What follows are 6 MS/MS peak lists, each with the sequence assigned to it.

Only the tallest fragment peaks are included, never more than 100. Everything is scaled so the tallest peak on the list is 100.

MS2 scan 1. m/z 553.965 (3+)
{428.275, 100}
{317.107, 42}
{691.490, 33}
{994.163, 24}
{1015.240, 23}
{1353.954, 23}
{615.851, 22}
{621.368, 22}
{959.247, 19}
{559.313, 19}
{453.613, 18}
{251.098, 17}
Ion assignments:
- b3, 317.107
- y3, 428.275
- y10++, 559.313
- y11++, 615.851
Leading candidate: SNDILGIGFLSDPRR (confidence 90%)

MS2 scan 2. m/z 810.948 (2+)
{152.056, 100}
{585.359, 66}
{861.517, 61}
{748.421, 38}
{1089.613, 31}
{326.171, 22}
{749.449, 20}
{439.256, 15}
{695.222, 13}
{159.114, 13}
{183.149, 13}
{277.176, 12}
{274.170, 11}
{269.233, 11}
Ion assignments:
- int PID, 326.171
- int PIDI, 439.256
- y5, 585.359
- y6, 748.421
- y7, 861.517
- y9, 1089.613
Leading candidate: FSSPIDIIYPELVK (confidence 90%)

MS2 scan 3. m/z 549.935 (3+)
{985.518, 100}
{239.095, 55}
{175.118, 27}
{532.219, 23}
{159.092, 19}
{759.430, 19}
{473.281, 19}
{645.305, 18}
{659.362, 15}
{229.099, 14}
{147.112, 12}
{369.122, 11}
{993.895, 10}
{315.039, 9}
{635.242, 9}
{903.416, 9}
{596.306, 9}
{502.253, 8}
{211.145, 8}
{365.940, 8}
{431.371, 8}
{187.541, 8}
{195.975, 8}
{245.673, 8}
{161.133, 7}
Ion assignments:
- imm(W), 159.092
- y1, 175.118
- y4, 473.281
- y8++, 502.253
- b4, 532.219
- b5, 645.305
- y5, 659.362
Leading candidate: RMEDLEQSWGQIR (confidence 90%)

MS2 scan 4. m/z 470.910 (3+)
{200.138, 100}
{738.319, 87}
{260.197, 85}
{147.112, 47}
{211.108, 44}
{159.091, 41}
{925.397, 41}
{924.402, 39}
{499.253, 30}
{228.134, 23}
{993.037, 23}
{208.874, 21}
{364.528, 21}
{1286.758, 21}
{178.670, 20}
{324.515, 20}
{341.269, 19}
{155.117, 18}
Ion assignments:
- y1, 147.112
- imm(W), 159.091
- a2, 200.138
- b2-NH3, 211.108
- b2, 228.134
- y2, 260.197
- y8++, 499.253
Leading candidate: NLWGDRFFDLK (confidence 90%)

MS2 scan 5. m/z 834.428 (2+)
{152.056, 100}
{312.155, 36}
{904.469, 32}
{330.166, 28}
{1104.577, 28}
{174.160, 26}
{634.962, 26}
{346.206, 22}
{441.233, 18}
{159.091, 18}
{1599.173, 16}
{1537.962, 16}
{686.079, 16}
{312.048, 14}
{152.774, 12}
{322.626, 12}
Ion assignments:
- b3-H2O, 312.155
- b3, 330.166
- y4, 346.206
- y10, 904.469
- y12, 1104.577
Leading candidate: DTIAYSLTGSDVVGAAK (confidence 90%)

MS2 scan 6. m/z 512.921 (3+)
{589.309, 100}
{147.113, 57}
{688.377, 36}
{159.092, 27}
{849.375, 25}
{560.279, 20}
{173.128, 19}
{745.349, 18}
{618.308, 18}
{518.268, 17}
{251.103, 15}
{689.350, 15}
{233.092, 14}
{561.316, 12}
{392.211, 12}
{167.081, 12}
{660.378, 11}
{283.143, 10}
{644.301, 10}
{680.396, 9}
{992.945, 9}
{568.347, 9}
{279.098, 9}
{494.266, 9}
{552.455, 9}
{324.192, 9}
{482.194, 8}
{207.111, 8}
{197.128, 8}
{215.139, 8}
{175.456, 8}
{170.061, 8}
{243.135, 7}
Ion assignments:
- y1, 147.113
- b4, 518.268
- a5, 561.316
- b5, 589.309
- y5, 618.308
- a6, 660.378
- b6, 688.377
- y6, 689.350
- y7, 849.375
Leading candidate: RDVFAVC(+57.02)AVNEEK (confidence 99%)

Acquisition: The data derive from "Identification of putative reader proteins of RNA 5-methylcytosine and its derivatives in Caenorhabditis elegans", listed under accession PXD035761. The material is from Caenorhabditis elegans. Whole-worm lysate pulldown with biotinylated modified RNA baits; TCEP reduction, iodoacetamide alkylation, Lys-C/trypsin digestion, C18 desalting; nano RP-LC (50 cm EASY-Spray C18, 4 h gradient) on Q Exactive, DDA top-15 HCD; MaxQuant, iBAQ. Cleavage enzyme: trypsin. The experiment used Q Exactive as its mass spectrometer. These are deconvoluted peaks, so an ion of higher charge, the precursor included, can appear at its 1+ m/z.